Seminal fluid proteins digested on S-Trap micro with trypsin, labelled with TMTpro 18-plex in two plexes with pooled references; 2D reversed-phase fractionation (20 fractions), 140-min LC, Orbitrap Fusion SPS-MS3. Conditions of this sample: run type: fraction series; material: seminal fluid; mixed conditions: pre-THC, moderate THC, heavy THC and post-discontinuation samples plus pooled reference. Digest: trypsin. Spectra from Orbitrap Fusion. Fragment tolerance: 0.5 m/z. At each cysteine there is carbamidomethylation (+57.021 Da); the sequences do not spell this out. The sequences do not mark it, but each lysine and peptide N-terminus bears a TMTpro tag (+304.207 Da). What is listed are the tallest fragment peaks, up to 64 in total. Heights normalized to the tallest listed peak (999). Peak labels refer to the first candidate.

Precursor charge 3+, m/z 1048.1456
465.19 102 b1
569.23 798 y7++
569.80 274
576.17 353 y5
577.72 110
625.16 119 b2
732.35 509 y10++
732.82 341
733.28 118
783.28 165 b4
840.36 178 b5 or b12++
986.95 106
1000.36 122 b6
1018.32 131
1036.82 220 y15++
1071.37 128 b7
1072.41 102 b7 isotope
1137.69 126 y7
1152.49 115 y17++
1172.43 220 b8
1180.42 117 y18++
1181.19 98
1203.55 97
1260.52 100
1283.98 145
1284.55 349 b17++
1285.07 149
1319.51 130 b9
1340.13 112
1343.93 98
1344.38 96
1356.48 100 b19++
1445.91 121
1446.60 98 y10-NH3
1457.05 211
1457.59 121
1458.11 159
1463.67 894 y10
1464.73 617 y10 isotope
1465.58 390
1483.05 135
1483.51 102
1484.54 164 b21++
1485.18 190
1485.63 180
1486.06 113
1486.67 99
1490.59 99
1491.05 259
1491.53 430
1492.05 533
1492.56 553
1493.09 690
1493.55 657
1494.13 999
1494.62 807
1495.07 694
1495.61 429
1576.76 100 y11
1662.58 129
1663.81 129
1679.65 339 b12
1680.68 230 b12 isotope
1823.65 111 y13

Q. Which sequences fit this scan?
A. CCSAGCATFCSLPNDKEGSCPR, 99%

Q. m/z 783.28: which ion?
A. Peak m/z 783.28 -> b4: the first 4 residues (CCSA), charge 1+.

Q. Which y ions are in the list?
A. y5, y7, y10, y11, y13, y15, y17 and y18.